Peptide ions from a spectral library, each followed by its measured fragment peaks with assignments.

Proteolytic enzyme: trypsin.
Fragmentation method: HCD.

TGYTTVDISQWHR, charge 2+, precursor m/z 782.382
110.071 2 imm(H)
119.049 2
130.086 2
131.082 2 a(2)
136.076 100 imm(Y)
159.077 8 b(2)
173.129 3 internal TV-CO
175.108 3 internal TT-CO
175.119 23 y(1)
185.092 7 internal TT-H2O
192.102 1
193.098 3 internal GY-CO
201.124 3 internal TV
203.103 6 internal TT
215.103 2 internal VD
221.092 2 internal GY
227.268 4
227.285 3
237.124 5 internal YT-CO
247.108 5 internal YT-H2O
252.146 2
265.119 9 internal YT
277.119 5
284.160 4
294.145 2 a(3)
295.152 3 y(2)-NH3
304.130 8 b(3)-H2O
312.178 14 y(2)
316.150 3 internal TVD
322.117 1
322.140 23 b(3)
325.150 1
330.144 3
341.182 1
343.160 2
348.156 4
360.156 2
376.187 1
377.183 2
378.167 2
381.178 2
387.165 4
393.214 1
395.192 2 a(4)
399.187 1
405.177 11 b(4)-H2O
417.199 4 internal TTVD
423.188 7 b(4)
461.205 2
462.199 2
470.202 2
471.187 3
471.232 2 y(7) 2+
477.233 2
478.231 1
481.231 2 y(3)-NH3
488.214 11
496.240 2 a(5)
498.258 13 y(3)
506.225 8 b(5)-H2O
520.767 4 y(8) 2+
524.235 3 b(5)
562.285 2 y(9)-H2O 2+
571.291 4 y(9) 2+
587.283 4
603.806 4
605.293 4 b(6)-H2O
612.809 2 y(10)-H2O 2+
621.816 4 y(10) 2+
626.316 10 y(4)
694.340 2 y(11)-H2O 2+
696.324 4 y(5)-NH3
702.308 1
703.346 2 y(11) 2+
713.348 41 y(5)
720.319 2 b(7)-H2O
738.331 4 b(7)
764.372 3
767.346 1
773.381 2 parent-H2O 2+
808.425 1 y(6)-H2O
809.406 3 y(6)-NH3
826.432 47 y(6)
923.446 3 y(7)-H2O
924.431 6 y(7)-NH3
941.459 96 y(7)
1022.518 1 y(8)-H2O
1023.504 3 y(8)-NH3
1040.528 53 y(8)
1097.543 2
1123.563 3 y(9)-H2O
1124.542 2 y(9)-NH3
1141.575 56 y(9)
1198.598 2
1206.601 2
1224.610 3 y(10)-H2O
1225.595 3 y(10)-NH3
1242.622 40 y(10)
1405.683 3 y(11)
1462.700 1 y(12)
Probability: 99%

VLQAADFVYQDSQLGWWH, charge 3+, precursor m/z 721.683
101.071 32 imm(Q)
102.055 4
104.053 10
110.071 25 imm(H)
115.087 3 internal AA-CO
120.081 35 imm(F)
129.102 7
130.065 4
130.086 4
136.076 100 imm(Y)
143.082 3 internal AA
143.118 3
147.113 8
156.077 59 y(1)
157.134 3
159.077 5 internal AD-CO
159.092 26 imm(W)
169.134 3
175.119 8
181.097 13
183.113 3
185.165 30 a(2)
187.072 3 internal AD
187.108 3
191.118 4
197.129 3
199.180 4
200.103 5 internal QA
201.124 8
213.160 13 b(2)
216.098 8 internal SQ
219.113 5
219.149 5 internal FV-CO
227.066 5
227.276 10
229.119 5
235.108 5 internal DF-CO
235.145 3 internal VY-CO
242.150 13 internal LQ
244.093 9 internal QD
244.109 3 internal GW
247.145 5 internal FV
258.108 7 internal AAD
263.103 5 internal DF
263.139 4 internal VY
271.141 4 internal QAA
292.129 17 internal YQ
313.115 5
313.187 3 internal LQA
324.146 7 y(2)-H2O
325.130 11
334.140 7 internal ADF
341.219 14 b(3)
342.157 37 y(2)
357.192 4 internal LGW
362.171 7 internal DFV
368.157 5
369.140 8
384.224 3 internal LQAA
386.168 7 internal QAAD
390.130 4
405.177 6 internal AADF
407.157 10 internal YQD
412.255 5 b(4)
433.209 5 internal ADFV
442.158 3
476.251 4
483.293 4 b(5)
499.252 3
504.245 9
516.210 6
528.236 9 y(3)
533.235 4
543.271 3 internal LGWW
555.244 3
569.757 3 y(9)-H2O 2+
580.309 3 b(6)-H2O
585.258 31 y(4)
598.319 10 b(6)
603.313 3
612.262 3
615.278 5
617.330 3
632.305 7
669.300 3
687.310 3
698.341 15 y(5)
700.366 4
717.394 5 a(7)
728.361 4 b(7)-NH3
745.389 16 b(7)
808.385 4
809.373 7 y(6)-NH3
844.459 8 b(8)
913.433 10 y(7)
933.962 5
1028.458 14 y(8)
1139.492 10 y(9)-NH3
1156.521 4 y(9)
1319.576 8 y(10)
Probability: 99%

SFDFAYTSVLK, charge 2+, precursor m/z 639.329
102.055 1
110.071 4
120.081 26 imm(F)
129.102 6 y(1)-H2O
130.086 3 y(1)-NH3
136.076 8 imm(Y)
143.118 1
144.081 1
147.113 5 y(1)
156.077 2
158.450 1
159.076 1
159.092 2
162.092 5
173.129 2
175.119 2
183.150 2
185.165 2 internal VL-CO
187.108 1 internal SV
191.118 2 internal FA-CO
207.113 100 a(2)
211.145 1
213.162 1 internal VL
219.113 1 internal FA
227.267 2
227.282 5
233.129 3
235.108 30 b(2)
242.186 1 y(2)-H2O
247.107 1 internal YT-H2O
260.197 8 y(2)
261.124 2
263.103 11 internal FD
265.118 2 internal YT
270.146 2 internal TSV-H2O
271.392 1
278.151 1
288.155 2 internal TSV
300.191 1 internal SVL
304.132 1
310.151 2
332.124 1 b(3)-H2O
334.140 9 internal DFA
336.155 2 internal AYT
350.135 24 b(3)
359.267 2 y(3)
376.150 1
387.166 2
387.201 1
401.240 1 internal TSVL
403.162 2
405.178 4
405.211 1
410.172 1 internal FDF
421.171 1
433.208 2
446.297 7 y(4)
469.209 2 a(4)
486.237 1
497.203 2 b(4)
502.229 2
504.246 3
523.219 1
547.346 9 y(5)
552.243 1
598.251 3
617.327 1
649.262 2
667.272 2
710.409 14 y(6)
766.342 3
774.851 2
781.446 18 y(7)
928.515 10 y(8)
1025.529 1 y(9)-H2O
1043.542 21 y(9)
1157.489 1
Probability: 99%